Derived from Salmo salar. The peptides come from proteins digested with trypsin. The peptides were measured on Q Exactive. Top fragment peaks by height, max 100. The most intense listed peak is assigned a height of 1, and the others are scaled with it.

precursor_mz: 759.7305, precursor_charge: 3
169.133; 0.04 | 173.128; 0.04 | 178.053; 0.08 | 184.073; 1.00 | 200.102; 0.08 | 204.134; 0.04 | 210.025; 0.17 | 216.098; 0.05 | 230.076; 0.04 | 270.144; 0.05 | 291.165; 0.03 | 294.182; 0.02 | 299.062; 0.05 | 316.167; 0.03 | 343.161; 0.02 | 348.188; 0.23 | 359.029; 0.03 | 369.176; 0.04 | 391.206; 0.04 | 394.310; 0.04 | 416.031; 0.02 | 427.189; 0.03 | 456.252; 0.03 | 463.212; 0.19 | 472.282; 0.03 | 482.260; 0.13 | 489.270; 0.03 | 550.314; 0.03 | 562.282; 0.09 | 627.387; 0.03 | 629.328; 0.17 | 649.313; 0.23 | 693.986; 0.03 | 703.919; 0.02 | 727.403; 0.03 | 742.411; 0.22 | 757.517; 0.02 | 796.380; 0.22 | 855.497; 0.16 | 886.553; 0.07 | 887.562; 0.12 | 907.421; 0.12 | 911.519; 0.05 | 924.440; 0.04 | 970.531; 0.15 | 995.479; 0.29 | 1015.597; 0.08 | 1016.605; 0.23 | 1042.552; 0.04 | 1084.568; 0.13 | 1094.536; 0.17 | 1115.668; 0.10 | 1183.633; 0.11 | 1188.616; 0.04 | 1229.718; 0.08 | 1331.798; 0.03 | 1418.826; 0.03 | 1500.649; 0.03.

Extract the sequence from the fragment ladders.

The precursor is at m/z 759.7305, its charge is 3+, and its neutral mass is 2276.170 Da.

The y ions, taken from the C-terminus, build up from water plus a proton (19.018):
y2 204.134: +185.116 = a gap consistent with G + K
y3 291.165: +87.031 = S
y4 348.188: +57.023 = G
y5 463.212: +115.024 = D
y6 562.282: +99.070 = V
y7 649.313: +87.031 = S
y8 796.380: +147.067 = F
y9 924.440: +128.060 = Q
y10 995.479: +71.039 = A
y11 1094.536: +99.057 = V
Subtract the last y ion from the whole peptide (MH+): 1182.64 = an unresolved gap

b series, read from the N-terminus, starting from a proton (1.007):
b? 369.176: +368.169 = an unresolved gap
b? 482.260: +113.084 = L/I
b? 629.328: +147.068 = F
b? 742.411: +113.083 = L/I
b? 855.497: +113.086 = L/I
b? 970.531: +115.034 = D
b? 1084.568: +114.037 = N
b? 1183.633: +99.065 = V

That gives (368.169 Da)LFLLDNVVAQFSVDGS(185.116 Da); these steps do not settle the rest. L stands for leucine or isoleucine, which have the same mass.

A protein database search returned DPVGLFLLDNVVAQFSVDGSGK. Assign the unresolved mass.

Gap 368.169 -> DPVG (368.170)
Gap 185.116 -> GK (185.116)
Whole peptide: calculated 2276.169 Da, measured 2276.170.

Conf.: firm, 99%
Identified fragments: [(200.102, "int AQ"), (204.134, "y2"), (230.076, "int DN"), (291.165, "y3"), (343.161, "int LDN"), (348.188, "y4"), (369.176, "b4"), (463.212, "y5"), (482.260, "b5"), (489.270, "int FLLD"), (562.282, "y6"), (627.387, "int PVGLFL"), (629.328, "b6"), (649.313, "y7"), (742.411, "b7"), (796.380, "y8"), (855.497, "b8"), (907.421, "y9-NH3"), (924.440, "y9"), (970.531, "b9"), (995.479, "y10"), (1084.568, "b10"), (1094.536, "y11"), (1183.633, "b11")]